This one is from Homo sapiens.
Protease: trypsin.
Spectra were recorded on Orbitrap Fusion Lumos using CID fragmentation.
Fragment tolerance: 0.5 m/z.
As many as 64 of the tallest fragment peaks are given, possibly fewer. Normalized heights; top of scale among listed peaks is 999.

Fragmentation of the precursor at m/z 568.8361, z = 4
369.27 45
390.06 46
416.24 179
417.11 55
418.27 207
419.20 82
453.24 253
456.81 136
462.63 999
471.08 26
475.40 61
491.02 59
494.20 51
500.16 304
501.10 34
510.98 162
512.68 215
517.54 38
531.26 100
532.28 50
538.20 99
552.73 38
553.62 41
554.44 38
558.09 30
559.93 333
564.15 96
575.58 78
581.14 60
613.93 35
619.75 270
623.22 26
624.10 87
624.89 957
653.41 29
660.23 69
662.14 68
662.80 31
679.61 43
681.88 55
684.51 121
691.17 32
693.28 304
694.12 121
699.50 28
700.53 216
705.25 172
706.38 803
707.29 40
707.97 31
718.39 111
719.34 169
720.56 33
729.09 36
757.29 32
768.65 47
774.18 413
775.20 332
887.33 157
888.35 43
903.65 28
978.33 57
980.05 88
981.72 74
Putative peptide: [TMTpro]-K[TMTpro]VLAIDHLNEDQLR - high, 99%
Modifications: a TMTpro tag on the N-terminus and a TMTpro tag on K1
Formula: C88[13C]14H172N24[15N]4O29
Monoisotopic mass: 2271.3196 Da
Precursor error: -1.9 ppm
Bond coverage: 8 of 13
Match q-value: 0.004
Protein match: Troponin T, cardiac muscle (TNNT2, P45379)
Precursor neutral mass: 2271.315 Da
Fragment assignments:
| m/z | ion |
|---|---|
| 462.63 | b7+++ |
| 624.89 | b6++ |
| 774.18 | y6 |
| 693.28 | b7++ |
| 619.75 | b11+++ |
| 512.68 | y8++ or y13+++ |
| 418.27 | y10+++ |
| 416.24 | y3 |
| 719.34 | y12++ |
| 510.98 | b4++ |
| 887.33 | y7 |
| 684.51 | b7-H2O++ |
| 531.26 | y4 |
| 660.23 | y5 |
| 417.11 | y3 M+1 |
| 888.35 | y7 M+1 |